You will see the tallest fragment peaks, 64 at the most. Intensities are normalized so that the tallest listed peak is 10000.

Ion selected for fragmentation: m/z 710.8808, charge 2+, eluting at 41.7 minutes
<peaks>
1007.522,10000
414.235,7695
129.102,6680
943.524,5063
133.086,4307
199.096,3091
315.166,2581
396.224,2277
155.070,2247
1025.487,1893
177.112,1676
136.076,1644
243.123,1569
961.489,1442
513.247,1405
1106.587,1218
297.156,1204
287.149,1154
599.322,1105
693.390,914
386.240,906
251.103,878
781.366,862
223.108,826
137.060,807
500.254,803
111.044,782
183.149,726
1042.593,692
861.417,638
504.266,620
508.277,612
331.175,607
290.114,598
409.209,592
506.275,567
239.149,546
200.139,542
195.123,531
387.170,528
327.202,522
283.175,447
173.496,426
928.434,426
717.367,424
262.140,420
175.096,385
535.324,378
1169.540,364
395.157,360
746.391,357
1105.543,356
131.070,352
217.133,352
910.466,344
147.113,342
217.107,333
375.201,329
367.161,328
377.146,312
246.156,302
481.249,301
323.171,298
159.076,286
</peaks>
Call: DAKVPAAM[Oxidation]IVFDK
Estimated confidence: 99%
Alternative assignments: none
Modified residues: oxidation on M8
Formula: C64H105N15O19S
Calculated monoisotopic mass: 1419.7432 Da
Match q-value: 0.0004
Order not shown by the fragments: D1-K3, A6-I9
Peaks accounted for: y1 at 147.113; y2 at 262.140; y3 at 409.209; y4 at 508.277; y8 at 910.466; y9 at 1007.522; y9(2+) at 504.266; y10 at 1106.587; b3 at 315.166; b4 at 414.235; y1-18 at 129.102; y9-64 at 943.524; y10-64 at 1042.593; b3-18 at 297.156; b4-18 at 396.224; a2 at 159.076; a4 at 386.240; internal-PAAM[Oxidation] at 387.170; internal-PAAM[Oxidation]I at 500.254; internal-PAAM[Oxidation]IV at 599.322

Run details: The protease here was trypsin. Precursors were fragmented using HCD; instrument: Orbitrap Fusion.